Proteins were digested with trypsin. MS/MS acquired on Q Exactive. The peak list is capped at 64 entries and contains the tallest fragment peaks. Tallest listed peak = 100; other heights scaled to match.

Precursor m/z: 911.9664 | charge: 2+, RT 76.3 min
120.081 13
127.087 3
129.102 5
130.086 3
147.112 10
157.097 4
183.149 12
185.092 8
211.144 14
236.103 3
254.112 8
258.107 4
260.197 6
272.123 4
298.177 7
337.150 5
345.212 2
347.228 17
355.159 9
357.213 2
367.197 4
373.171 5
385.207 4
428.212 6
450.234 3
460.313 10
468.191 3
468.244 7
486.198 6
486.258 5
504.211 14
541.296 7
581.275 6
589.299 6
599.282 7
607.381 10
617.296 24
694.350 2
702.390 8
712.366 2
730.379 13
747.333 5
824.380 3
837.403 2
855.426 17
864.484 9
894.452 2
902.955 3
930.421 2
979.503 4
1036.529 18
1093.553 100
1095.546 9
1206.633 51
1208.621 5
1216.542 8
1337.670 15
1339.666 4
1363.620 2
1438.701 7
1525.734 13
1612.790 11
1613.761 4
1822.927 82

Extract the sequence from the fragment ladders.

The precursor at m/z 911.9664 with charge 2+ has a neutral mass of 1821.918 Da.

The y ladder begins at 19.018 (water plus a proton) and is read from the C-terminus:
y1 147.112: +128.094 = K
y2 260.197: +113.085 = L/I
y3 347.228: +87.031 = S
y4 460.313: +113.085 = L/I
y5 607.381: +147.068 = F
y7 864.484: +257.103 = possibly A + W, or C(+57.02) + P, or E + Q
y8 979.503: +115.019 = D
y9 1036.529: +57.026 = G
y10 1093.553: +57.024 = G
y11 1206.633: +113.080 = L/I
y12 1337.670: +131.037 = M
y? 1612.790: +275.120 = possibly F + Q, or K + M(+15.99)
MH+ exceeds the last y ion by 210.14, corresponding to possibly L/I + P

We read the b series from the N-terminus, starting from a proton (1.007):
b2 211.144: +210.137 = possibly L/I + P
b3 298.177: +87.033 = S
b4 385.207: +87.030 = S
b5 486.258: +101.051 = T
b6 617.296: +131.038 = M
b7 730.379: +113.083 = L/I
b? 1216.542: +486.163 = a gap of unknown composition
b? 1363.620: +147.078 = F

The steps fix [210.137 Da]SSTMLGGD[257.103 Da]FLSLK, where a mass stands for residues that they leave open. Read L as L or I.

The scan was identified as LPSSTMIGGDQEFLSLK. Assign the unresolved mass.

- LP: calculated 210.137, observed 210.137
- QE: calculated 257.101, observed 257.103
Its calculated mass is 1821.918 Da, and the precursor gives 1821.918.

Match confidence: confident, 99%
Fragment ions: 120.081: imm. F, 129.102: y1-H2O, 130.086: y1-NH3, 147.112: y1, 157.097: int. PS-CO, 183.149: a2, 185.092: int. PS, 211.144: b2, 254.112: int. PSS-H2O, 258.107: int. QE, 260.197: y2, 272.123: int. PSS, 298.177: b3, 347.228: y3, 357.213: a4, 367.197: b4-H2O, 373.171: int. PSST, 385.207: b4, 460.313: y4, 468.244: b5-H2O, 486.258: b5, 504.211: int. PSSTM, 589.299: a6, 599.282: b6-H2O, 607.381: y5, 617.296: b6, 702.390: a7, 712.366: b7-H2O, 730.379: b7, 855.426: y16 2+, 864.484: y7, 902.955: p-H2O 2+, 979.503: y8, 1036.529: y9, 1093.553: y10, 1206.633: y11, 1216.542: b12, 1337.670: y12, 1363.620: b13, 1612.790: y15, 1822.927: p